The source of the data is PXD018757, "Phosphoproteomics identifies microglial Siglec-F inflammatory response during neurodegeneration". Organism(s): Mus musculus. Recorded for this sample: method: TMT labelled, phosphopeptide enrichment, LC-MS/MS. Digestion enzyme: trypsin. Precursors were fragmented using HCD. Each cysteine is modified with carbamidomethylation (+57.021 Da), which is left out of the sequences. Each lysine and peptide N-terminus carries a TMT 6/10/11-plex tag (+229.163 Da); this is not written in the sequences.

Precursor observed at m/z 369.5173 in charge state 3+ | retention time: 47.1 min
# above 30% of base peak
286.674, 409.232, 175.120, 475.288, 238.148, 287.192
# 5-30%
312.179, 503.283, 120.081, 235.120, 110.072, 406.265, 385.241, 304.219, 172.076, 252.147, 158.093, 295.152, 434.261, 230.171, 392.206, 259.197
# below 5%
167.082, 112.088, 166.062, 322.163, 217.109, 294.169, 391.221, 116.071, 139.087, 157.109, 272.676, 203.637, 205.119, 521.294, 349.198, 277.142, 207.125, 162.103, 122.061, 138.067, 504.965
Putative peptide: GFS[Phospho]PPHR, probability 99%
PTMs: phosphorylation on S3
Elemental formula: C44[13C]4H73N13[15N]O14P
Calculated mass: 1105.5273 Da
Mass error: +2.5 ppm
Intensity explained: 54%
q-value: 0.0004
Protein match: Serine/threonine-protein phosphatase 2B catalytic subunit beta isoform (Ppp3cb, P48453)
Protein's organism: Mus musculus
Neutral mass: 1105.530 Da
Fragment assignments: 110.072 immonium H, 112.088 immonium R-NH3, 120.081 immonium F, 157.109 y1-H2O, 158.093 y1-NH3, 175.120 y1, 205.119 y3^2, 207.125 internal PH-CO, 230.171 intact tag, 235.120 internal PH, 259.197 a1, 287.192 b1, 294.169 y2-H2O, 295.152 y2-NH3, 312.179 y2, 391.221 y3-H2O, 392.206 y3-NH3, 406.265 a2, 409.232 y3, 434.261 b2, 503.283 b3-H3PO4